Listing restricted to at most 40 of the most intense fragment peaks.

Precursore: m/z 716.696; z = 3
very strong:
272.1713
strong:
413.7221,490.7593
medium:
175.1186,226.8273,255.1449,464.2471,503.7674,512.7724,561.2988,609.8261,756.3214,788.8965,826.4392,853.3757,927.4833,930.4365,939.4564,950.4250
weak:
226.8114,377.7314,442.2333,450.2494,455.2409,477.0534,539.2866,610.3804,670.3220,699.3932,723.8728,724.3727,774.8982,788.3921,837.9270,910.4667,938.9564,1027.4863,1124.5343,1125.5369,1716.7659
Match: [TMTpro]-RSYDTPPPPMEVSDPR
Confidence in the match: 0.99
Modified residues: a TMTpro tag on the N-terminus; Elemental formula: C87[13C]7H147N23[15N]2O30S; Intensity explained: 73%; Cleavages seen: 10 of 15; Neutral mass: 2147.066 Da
Fragment matches: 175.1186: y1, 255.1449: y2-NH3, 272.1713: y2, 413.7221: b4++, 455.2409: b5-H2O++, 464.2471: b5++, 503.7674: b6-H2O++, 512.7724: b6++, 561.2988: b7++, 609.8261: b8++, 723.8728: b10++, 724.3727: b10++ iso1, 788.3921: b11++, 788.8965: b11++ iso1, 826.4392: b4, 837.9270: b12++, 910.4667: b5-NH3, 927.4833: b5, 930.4365: y8, 938.9564: b14++, 939.4564: b14++ iso1, 1027.4863: y9, 1124.5343: y10

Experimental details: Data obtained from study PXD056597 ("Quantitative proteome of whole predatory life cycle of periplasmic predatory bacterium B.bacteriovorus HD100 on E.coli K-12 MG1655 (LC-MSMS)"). The biological material was derived from Bdellovibrio bacteriovorus HD100. Conditions of this sample: strain: HD100 and K-12 MG1655; material: cell pellet; genotype: wild type; medium: Ca/HEPES buffer. The digestion used trypsin. What were the spectra measured on? Orbitrap Fusion Lumos.